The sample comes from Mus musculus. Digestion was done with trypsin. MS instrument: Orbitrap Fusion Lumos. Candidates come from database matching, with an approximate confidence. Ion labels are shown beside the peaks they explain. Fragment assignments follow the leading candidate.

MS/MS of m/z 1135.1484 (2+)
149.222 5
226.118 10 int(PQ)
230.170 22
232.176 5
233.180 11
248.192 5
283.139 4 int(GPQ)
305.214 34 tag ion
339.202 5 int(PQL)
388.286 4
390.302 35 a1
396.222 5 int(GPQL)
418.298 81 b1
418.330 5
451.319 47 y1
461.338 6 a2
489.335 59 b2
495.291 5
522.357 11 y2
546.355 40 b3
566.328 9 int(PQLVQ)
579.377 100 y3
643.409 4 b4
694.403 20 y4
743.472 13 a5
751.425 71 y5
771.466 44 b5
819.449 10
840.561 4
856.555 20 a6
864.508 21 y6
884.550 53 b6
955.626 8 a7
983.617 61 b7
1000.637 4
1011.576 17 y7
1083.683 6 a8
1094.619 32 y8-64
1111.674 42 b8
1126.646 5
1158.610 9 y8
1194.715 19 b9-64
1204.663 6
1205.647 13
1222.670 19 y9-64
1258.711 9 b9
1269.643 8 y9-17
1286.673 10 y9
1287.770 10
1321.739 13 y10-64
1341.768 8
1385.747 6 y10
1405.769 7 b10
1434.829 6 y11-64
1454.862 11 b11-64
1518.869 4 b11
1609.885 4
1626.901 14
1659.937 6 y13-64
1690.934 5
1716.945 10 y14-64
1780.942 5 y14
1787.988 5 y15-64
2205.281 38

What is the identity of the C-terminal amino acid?
K (lysine).

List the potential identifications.
[+304.2071]-LAGPQLVQM[+15.9949]FIGDGAK[+304.2071]
Assignment confidence: very strong, 99%
Alternatives: nothing close

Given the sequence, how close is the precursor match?
The calculated m/z equals 1135.1471; accordingly, the error equals +1.1 ppm.

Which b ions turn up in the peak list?
b1, b2, b3, b4, b5, b6, b7, b8, b9, b10 and b11.